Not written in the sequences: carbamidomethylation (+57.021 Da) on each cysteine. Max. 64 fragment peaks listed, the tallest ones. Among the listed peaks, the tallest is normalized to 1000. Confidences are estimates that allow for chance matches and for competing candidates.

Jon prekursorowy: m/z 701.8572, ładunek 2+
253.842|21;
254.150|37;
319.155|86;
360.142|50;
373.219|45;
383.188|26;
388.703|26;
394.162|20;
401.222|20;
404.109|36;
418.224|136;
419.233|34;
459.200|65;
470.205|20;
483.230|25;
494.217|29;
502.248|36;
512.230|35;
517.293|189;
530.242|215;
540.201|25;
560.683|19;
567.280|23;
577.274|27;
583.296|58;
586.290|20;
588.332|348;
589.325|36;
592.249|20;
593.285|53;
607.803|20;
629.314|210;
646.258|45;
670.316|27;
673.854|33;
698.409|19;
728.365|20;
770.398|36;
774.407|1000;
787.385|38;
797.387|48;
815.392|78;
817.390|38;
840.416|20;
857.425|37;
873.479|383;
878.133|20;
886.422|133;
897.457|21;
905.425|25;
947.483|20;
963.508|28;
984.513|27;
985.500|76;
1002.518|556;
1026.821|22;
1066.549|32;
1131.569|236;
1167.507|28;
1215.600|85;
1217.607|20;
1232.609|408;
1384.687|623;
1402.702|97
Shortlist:
1. GLTEEVWAVVDGK (99%)
Theoretical neutral mass: 1401.7140 Da
Precursor mass error: -10.1 ppm
Matched intensity: 70%
Bonds covered: 9 of 12
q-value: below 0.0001
Taxon: Periconia digitata
Measured neutral mass: 1401.700 Da
Fragment ions: b3-H2O = 254.150; y3 = 319.155; b4-H2O = 383.188; y4 = 418.224; a5 = 502.248; b5-H2O = 512.230; y5 = 517.293; b5 = 530.242; y6 = 588.332; y11-H2O^2+ = 607.803; b6 = 629.314; y7 = 774.407; b7-H2O = 797.387; b7 = 815.392; y8 = 873.479; b8 = 886.422; y9-H2O = 984.513; b9 = 985.500; y9 = 1002.518; b10-H2O = 1066.549; y10 = 1131.569; y11-NH3 = 1215.600; y11 = 1232.609

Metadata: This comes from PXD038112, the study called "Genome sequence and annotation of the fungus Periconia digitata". Species of origin: Periconia digitata. Sample details: strain: Y3 (CNCM I-4278); material: mycelium. The digesting enzyme was trypsin. Source instrument: timsTOF Pro.